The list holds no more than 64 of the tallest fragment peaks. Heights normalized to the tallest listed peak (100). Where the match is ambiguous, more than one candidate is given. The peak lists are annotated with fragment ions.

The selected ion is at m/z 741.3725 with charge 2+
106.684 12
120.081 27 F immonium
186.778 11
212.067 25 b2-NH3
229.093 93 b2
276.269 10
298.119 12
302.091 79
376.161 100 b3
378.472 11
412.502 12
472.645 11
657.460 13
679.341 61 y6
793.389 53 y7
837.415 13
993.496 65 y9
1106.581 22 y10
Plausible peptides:
  NNFLSLNPSNFSK (confidence 0.90)
Monoisotopic mass: 1480.7310 Da | Mass error: -0.4 ppm | Share of listed intensity explained: 71% | Cleavages seen: 5 of 12 | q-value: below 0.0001 | Source protein: CAP-associated domain-containing protein (BSQ49_07330, A0A3Q8CXR0) | Location: 302-314 | Measured neutral mass: 1480.730 Da | Residues whose order the peaks leave open: S5-L6, P8-K13

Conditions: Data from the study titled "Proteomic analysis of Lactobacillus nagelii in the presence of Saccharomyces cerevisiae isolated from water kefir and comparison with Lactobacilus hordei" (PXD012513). Experimental condition: organism: Liquorilactobacillus hordei; strain: TMW 1.1822; material: whole culture cells; treatment: none (single culture); time: 10 hour; medium: water kefir medium. Proteins were digested with trypsin. Peptides were fragmented with HCD and the spectra were recorded on Q Exactive HF.